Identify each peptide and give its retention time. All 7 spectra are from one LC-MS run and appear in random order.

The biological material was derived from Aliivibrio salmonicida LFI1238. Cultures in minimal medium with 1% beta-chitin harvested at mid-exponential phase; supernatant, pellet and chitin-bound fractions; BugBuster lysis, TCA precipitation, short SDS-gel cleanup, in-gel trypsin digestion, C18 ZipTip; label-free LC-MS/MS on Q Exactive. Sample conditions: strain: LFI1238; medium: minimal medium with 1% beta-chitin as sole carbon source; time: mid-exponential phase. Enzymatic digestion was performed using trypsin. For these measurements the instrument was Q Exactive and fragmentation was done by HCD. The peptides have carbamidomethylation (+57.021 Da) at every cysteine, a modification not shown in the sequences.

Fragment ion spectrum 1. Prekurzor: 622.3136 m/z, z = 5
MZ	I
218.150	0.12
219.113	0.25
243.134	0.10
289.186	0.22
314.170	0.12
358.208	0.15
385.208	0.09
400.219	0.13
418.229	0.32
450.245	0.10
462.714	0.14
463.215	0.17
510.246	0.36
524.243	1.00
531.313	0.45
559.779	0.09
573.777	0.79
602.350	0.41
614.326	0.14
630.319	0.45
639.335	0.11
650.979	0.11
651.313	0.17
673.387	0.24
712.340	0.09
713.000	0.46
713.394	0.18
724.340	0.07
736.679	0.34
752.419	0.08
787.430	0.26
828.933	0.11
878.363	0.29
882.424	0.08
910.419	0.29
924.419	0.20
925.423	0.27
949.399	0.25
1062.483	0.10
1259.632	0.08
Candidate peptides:
  RFEAYGWHVIPAVDGHDADAINAAIEAAK, probability 0.99
Annotation:
| m/z | ion |
|---|---|
| 218.150 | y2 |
| 243.134 | internal IE |
| 289.186 | y3 |
| 314.170 | internal AIE |
| 385.208 | internal AAIE |
| 400.219 | y4-18 |
| 418.229 | y4 |
| 524.243 | b8(2+) |
| 531.313 | y5 |
| 573.777 | b9(2+) |
| 602.350 | y6 |
| 630.319 | b10(2+) |
| 650.979 | b17(3+) |
| 651.313 | b17(3+) M+1 |
| 673.387 | y7 |
| 713.000 | b19(3+) |
| 724.340 | b6 |
| 736.679 | b20(3+) |
| 787.430 | y8 |
| 882.424 | a7 |
| 910.419 | b7 |
| 1259.632 | b10 |
RT (min): 43.3

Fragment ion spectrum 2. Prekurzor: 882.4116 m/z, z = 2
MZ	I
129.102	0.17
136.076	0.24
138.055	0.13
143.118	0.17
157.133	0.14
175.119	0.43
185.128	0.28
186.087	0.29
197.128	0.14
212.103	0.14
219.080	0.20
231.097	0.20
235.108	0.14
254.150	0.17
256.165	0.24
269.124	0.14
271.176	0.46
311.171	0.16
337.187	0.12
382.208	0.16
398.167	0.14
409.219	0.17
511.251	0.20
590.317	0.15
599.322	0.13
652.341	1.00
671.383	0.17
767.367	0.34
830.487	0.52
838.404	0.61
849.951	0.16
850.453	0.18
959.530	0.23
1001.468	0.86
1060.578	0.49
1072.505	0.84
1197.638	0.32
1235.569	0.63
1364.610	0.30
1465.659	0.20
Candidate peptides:
  AGGLTEYAYADGSVFSR, probability 0.90
Annotation:
| m/z | ion |
|---|---|
| 136.076 | imm(Y) |
| 175.119 | y1 |
| 186.087 | b3 |
| 231.097 | internal TE |
| 235.108 | internal YA |
| 382.208 | b5-18 |
| 409.219 | y3 |
| 511.251 | b6-18 |
| 652.341 | y6 |
| 767.367 | y7 |
| 838.404 | y8 |
| 1001.468 | y9 |
| 1072.505 | y10 |
| 1235.569 | y11 |
| 1364.610 | y12 |
| 1465.659 | y13 |
Further peaks fit a co-eluting peptide: AM[+15.9949]FSLHTEPFNIIAR (2+), giving b2 219.080, y7 830.487, y8 959.530, y9 1060.578, y10 1197.638
RT (min): 38.7

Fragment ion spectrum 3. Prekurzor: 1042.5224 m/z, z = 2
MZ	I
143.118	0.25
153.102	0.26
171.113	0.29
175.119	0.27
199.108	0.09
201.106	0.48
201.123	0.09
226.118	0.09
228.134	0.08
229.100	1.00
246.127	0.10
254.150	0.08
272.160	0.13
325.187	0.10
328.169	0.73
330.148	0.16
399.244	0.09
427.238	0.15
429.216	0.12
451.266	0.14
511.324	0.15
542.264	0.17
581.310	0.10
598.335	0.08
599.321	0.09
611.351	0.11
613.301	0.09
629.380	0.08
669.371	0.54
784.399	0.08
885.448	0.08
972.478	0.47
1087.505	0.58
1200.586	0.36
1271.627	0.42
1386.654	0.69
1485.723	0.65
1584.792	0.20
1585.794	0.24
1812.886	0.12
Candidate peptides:
  GITPMVVDAIDSTDAFYLR, probability 0.99
Annotation:
| m/z | ion |
|---|---|
| 143.118 | a2 |
| 153.102 | b2-18 |
| 171.113 | b2 |
| 175.119 | y1 |
| 199.108 | internal TP |
| 201.106 | internal PM-28 |
| 229.100 | internal PM |
| 254.150 | b3-18 |
| 272.160 | b3 |
| 328.169 | internal PMV |
| 330.148 | internal TPM |
| 427.238 | internal PMVV |
| 429.216 | internal TPMV |
| 451.266 | y3 |
| 542.264 | internal PMVVD |
| 581.310 | b6-18 |
| 598.335 | y4 |
| 599.321 | b6 |
| 613.301 | internal PMVVDA |
| 669.371 | y5 |
| 784.399 | y6 |
| 885.448 | y7 |
| 972.478 | y8 |
| 1087.505 | y9 |
| 1200.586 | y10 |
| 1271.627 | y11 |
| 1386.654 | y12 |
| 1485.723 | y13 |
| 1584.792 | y14 |
| 1585.794 | y14 M+1 |
| 1812.886 | y16 |
RT (min): 60.3

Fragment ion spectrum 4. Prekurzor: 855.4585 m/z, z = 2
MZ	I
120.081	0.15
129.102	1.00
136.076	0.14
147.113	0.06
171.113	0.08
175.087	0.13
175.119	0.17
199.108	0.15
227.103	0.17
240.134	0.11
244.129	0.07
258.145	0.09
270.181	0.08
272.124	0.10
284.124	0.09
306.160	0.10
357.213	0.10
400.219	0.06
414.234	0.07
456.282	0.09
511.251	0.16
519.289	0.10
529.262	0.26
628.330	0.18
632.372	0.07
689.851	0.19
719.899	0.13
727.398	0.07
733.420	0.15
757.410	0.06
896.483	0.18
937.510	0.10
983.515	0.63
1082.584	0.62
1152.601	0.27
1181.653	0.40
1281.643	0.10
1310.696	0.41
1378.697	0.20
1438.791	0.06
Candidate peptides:
  DGVKEVVSYTLSLSGR, probability 0.99
Annotation:
| m/z | ion |
|---|---|
| 136.076 | imm(Y) |
| 175.119 | y1 |
| 240.134 | internal KE-18 |
| 244.129 | a3 |
| 258.145 | internal KE |
| 272.124 | b3 |
| 357.213 | internal VKE |
| 400.219 | b4 |
| 414.234 | internal GVKE |
| 456.282 | internal VKEV |
| 511.251 | b5-18 |
| 519.289 | y5 |
| 529.262 | b5 |
| 628.330 | b6 |
| 632.372 | y6 |
| 719.899 | y13(2+) |
| 727.398 | b7 |
| 733.420 | y7 |
| 896.483 | y8 |
| 983.515 | y9 |
| 1082.584 | y10 |
| 1181.653 | y11 |
| 1310.696 | y12 |
| 1438.791 | y13 |
Further peaks fit a co-eluting peptide: FWPEGGTSSYQALIR (2+), giving y8 937.510, y11 1152.601, y12 1281.643, y13 1378.697
RT (min): 42.5

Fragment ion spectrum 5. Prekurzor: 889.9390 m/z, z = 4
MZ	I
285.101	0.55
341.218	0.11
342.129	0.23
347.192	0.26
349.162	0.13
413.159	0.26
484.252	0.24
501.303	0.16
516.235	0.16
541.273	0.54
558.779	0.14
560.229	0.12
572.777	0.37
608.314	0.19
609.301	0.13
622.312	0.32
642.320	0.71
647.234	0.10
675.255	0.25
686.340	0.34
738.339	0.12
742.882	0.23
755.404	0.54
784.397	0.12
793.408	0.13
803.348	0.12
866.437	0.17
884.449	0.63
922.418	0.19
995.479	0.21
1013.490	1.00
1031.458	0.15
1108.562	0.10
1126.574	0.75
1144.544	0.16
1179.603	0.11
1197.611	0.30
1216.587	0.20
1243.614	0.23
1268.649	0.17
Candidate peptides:
  M[+15.9949]HQFDKVELVQITKPEDSM[+15.9949]AALEELTGHAEK, probability 0.98
Annotation:
| m/z | ion |
|---|---|
| 285.101 | b2 |
| 341.218 | internal LVQ |
| 342.129 | internal PED |
| 347.192 | y3 |
| 349.162 | b3-64 |
| 413.159 | b3 |
| 484.252 | y4 |
| 516.235 | b8(2+) |
| 541.273 | y5 |
| 560.229 | b4 |
| 572.777 | b9(2+) |
| 622.312 | b10(2+) |
| 642.320 | y6 |
| 647.234 | internal PEDSM[+15.9949]A |
| 675.255 | b5 |
| 686.340 | b11(2+) |
| 742.882 | b12(2+) |
| 755.404 | y7 |
| 784.397 | b13-18(2+) |
| 793.408 | b13(2+) |
| 803.348 | b6 |
| 866.437 | y8-18 |
| 884.449 | y8 |
| 922.418 | y17(2+) |
| 995.479 | y9-18 |
| 1013.490 | y9 |
| 1031.458 | b8 |
| 1108.562 | y10-18 |
| 1126.574 | y10 |
| 1144.544 | b9 |
| 1179.603 | y11-18 |
| 1197.611 | y11 |
| 1243.614 | b10 |
| 1268.649 | y12 |
RT (min): 35.4

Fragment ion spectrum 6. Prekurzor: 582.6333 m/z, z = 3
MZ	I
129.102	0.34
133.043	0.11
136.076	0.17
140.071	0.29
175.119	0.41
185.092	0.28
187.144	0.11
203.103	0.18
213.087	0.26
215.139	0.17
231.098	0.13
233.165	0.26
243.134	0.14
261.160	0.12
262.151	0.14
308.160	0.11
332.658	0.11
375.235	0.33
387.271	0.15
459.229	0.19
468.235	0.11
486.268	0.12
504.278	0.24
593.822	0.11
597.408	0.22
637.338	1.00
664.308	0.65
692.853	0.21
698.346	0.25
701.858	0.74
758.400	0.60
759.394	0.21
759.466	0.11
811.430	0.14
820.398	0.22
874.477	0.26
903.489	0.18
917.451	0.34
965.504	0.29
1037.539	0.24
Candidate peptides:
  ETLESRLPGVCELSR, probability 0.99
Annotation:
| m/z | ion |
|---|---|
| 133.043 | imm(C(cam)) |
| 175.119 | y1 |
| 187.144 | internal TL-28 |
| 203.103 | a2 |
| 213.087 | b2-18 |
| 215.139 | internal TL |
| 231.098 | b2 |
| 243.134 | internal LE |
| 262.151 | y2 |
| 332.658 | y5(2+) |
| 375.235 | y3 |
| 459.229 | y8(2+) |
| 486.268 | y4-18 |
| 504.278 | y4 |
| 593.822 | y10(2+) |
| 637.338 | y11(2+) |
| 664.308 | y5 |
| 692.853 | y12-18(2+) |
| 698.346 | b6-18 |
| 701.858 | y12(2+) |
| 758.400 | y13(2+) |
| 811.430 | b7-18 |
| 820.398 | y7 |
| 917.451 | y8 |
| 965.504 | b9-18 |
RT (min): 30.0

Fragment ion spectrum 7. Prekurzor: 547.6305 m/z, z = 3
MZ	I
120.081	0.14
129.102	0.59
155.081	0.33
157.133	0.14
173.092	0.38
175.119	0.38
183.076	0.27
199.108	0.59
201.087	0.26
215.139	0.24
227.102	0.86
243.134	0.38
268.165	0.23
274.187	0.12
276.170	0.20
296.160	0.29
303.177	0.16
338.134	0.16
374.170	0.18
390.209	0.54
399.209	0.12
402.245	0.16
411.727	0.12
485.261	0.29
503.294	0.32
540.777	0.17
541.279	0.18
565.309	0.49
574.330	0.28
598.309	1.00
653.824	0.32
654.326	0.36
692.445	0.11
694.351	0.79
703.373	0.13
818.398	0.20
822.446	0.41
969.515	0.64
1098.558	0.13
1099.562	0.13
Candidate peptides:
  KHILTVMDEAISGAR, probability 0.99
Annotation:
| m/z | ion |
|---|---|
| 175.119 | y1 |
| 303.177 | y3 |
| 390.209 | y4 |
| 503.294 | y5 |
| 574.330 | y6 |
| 692.445 | b6 |
| 703.373 | y7 |
| 818.398 | y8 |
Further peaks fit a co-eluting peptide: EALEPEFKEYQVR (3+), giving b2 201.087, y2 274.187, y3 402.245, y4 565.309, y5 694.351, y6 822.446, y7 969.515, y8 1098.558
RT (min): 25.9